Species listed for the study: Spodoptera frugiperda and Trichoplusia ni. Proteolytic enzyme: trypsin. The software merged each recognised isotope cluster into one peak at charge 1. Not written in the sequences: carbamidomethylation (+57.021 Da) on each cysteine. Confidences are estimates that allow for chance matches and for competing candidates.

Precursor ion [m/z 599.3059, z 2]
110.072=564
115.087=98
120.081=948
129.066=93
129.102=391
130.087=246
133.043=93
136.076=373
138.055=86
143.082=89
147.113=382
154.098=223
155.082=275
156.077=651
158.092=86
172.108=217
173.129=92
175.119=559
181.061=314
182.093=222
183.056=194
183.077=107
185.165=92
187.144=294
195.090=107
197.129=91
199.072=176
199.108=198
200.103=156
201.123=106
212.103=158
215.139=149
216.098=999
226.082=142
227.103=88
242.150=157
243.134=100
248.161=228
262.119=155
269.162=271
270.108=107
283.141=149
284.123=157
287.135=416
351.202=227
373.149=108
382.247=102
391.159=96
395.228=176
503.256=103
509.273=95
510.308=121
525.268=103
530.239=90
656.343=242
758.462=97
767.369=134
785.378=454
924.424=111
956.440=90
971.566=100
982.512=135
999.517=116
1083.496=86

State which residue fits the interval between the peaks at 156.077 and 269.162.
The two peaks differ by 113.085; this matches leucine or isoleucine (L/I), residue mass 113.084.

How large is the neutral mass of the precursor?
1196.597 Da, which is the difference m/z − 1.00728 multiplied by 2.

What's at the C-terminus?
The residue is histidine (H).

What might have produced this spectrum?
1) SQAAGCLGALLH	very high, 99%

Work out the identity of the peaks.
216.098 b2; 156.077 y1; 110.072 immonium H; 287.135 b3; 269.162 y2; 199.072 b2-NH3; 242.150 int. LGA; 200.103 int. AAG; 982.512 y10; 510.308 y5; 270.108 b3-NH3; 382.247 y3; 133.043 immonium C(cam)

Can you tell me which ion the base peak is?
Identity of m/z 216.098: b2 - the first 2 residues (SQ), charge 1+.

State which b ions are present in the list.
b2 and b3.

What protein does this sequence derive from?
LOW QUALITY PROTEIN: eIF-2-alpha kinase activator GCN1 (LOC118266886, A0A9R0EI93, Spodoptera frugiperda), residues 2440 to 2451 (not unique: other genes encoding it, 1).

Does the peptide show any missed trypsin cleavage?
The peptide contains none.